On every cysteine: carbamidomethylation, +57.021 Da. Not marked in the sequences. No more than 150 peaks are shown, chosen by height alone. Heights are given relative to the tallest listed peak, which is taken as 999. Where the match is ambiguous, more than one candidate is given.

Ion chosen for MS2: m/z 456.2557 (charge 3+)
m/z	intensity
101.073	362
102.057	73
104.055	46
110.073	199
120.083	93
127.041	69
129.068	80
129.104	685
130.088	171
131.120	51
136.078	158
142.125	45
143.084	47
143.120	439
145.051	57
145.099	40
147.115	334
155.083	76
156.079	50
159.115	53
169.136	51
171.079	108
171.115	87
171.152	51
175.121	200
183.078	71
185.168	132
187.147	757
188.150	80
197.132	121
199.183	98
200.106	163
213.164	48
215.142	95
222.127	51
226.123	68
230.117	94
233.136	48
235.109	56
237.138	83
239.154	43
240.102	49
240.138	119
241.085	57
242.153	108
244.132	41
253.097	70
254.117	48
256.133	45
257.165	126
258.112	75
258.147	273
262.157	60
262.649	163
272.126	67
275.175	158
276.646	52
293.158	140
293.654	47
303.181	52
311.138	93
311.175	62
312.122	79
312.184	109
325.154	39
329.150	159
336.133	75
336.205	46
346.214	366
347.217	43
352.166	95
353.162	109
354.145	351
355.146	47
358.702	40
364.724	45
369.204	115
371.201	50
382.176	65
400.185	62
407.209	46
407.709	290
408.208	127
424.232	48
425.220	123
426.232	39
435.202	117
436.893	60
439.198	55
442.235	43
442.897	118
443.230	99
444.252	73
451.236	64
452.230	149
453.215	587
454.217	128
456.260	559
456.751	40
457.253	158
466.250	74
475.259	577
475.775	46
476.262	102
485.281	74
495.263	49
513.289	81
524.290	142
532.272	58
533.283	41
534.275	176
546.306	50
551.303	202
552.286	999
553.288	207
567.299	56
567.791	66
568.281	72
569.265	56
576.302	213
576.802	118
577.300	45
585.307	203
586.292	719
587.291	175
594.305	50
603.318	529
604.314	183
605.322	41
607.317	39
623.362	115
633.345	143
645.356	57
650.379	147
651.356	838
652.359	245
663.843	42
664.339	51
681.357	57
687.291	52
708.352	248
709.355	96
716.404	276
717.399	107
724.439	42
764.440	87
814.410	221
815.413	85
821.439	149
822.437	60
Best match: TN(deam)HVVVIQEAQK [95%]
Mods: deamidation on N2
Bonds covered: 9 of 11
Source protein: Alpha-ketoacid dehydrogenase subunit beta (pdhB, A0A1D2LSI4)
Protein positions: 254-265
Observed mass: 1365.745 Da
Peak assignments:
147.115,y1+
275.175,y2+
346.214,y3+
475.259,y4+
603.318,y5+
716.404,y6+
358.702,y6++
354.145,b3+
453.215,b4+
552.286,b5+
276.646,b5++
651.356,b6+
764.440,b7+
129.104,y1-H2O+
130.088,y1-NH3+
257.165,y2-H2O+
258.147,y2-NH3+
585.307,y5-H2O+
586.292,y5-NH3+
293.158,y5-H2O++
336.133,b3-H2O+
435.202,b4-H2O+
534.275,b5-H2O+
425.220,a4+
524.290,a5+
623.362,a6+
185.168,internal VI-CO
200.106,internal AQ
213.164,internal VI
230.117,internal QE-CO
237.138,internal HV
240.102,internal QE-H2O
242.153,internal IQ
253.097,internal N(deam)H
258.112,internal QE
311.138,internal QEA-H2O
329.150,internal QEA
336.205,internal HVV
352.166,internal N(deam)HV
371.201,internal IQE
442.235,internal IQEA
451.236,internal N(deam)HVV
101.073,imm(Q)
102.057,imm(E)
110.073,imm(H)
347.217,y3+ isotope
355.146,b3+ isotope
454.217,b4+ isotope
476.262,y4+ isotope
553.288,b5+ isotope
587.291,y5-NH3+ isotope
652.359,b6+ isotope

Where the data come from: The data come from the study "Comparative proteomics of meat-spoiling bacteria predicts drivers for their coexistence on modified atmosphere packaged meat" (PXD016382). Recorded for this sample: material: bacterial cells; medium: meat simulation medium; time: exponential growth phase. Digestion was done with trypsin. Mass spectrometer: Q Exactive HF-X. Fragmentation method: HCD.